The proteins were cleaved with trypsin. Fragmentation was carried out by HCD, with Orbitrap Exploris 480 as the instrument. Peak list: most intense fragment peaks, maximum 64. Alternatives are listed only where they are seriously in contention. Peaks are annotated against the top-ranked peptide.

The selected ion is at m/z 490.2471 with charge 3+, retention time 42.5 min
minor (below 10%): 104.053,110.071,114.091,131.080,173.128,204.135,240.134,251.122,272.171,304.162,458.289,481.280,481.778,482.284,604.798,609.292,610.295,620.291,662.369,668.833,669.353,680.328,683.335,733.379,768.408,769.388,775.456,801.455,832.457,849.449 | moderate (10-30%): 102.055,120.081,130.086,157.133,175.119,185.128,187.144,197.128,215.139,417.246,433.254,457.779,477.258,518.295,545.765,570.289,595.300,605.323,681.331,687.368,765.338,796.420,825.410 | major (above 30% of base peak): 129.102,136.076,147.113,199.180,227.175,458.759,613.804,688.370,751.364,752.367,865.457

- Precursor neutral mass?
  The m/z less the proton mass (1.00728), all multiplied by 3, is 1467.719 Da.

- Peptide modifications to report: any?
  No, none.

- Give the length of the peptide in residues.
  13 amino acid residues.

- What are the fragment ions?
  y1 at 175.119, y2 at 304.162, y3 at 417.246, y4 at 518.295, y5 at 605.323, y7 at 825.410, y8^2+ at 477.258, y10^2+ at 570.289, y11^2+ at 613.804, y6-NH3 at 751.364, y11-H2O^2+ at 604.798, b7-H2O at 683.335, a1 at 102.055, a2 at 215.139, immonium Y at 136.076

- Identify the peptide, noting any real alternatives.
  ELSGEKGYSTLER (firm, 99%)

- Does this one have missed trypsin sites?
  Cleavage did not occur after K6; the total is 1.

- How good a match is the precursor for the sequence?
  The calculated m/z equals 490.2475; accordingly, the error equals -0.7 ppm.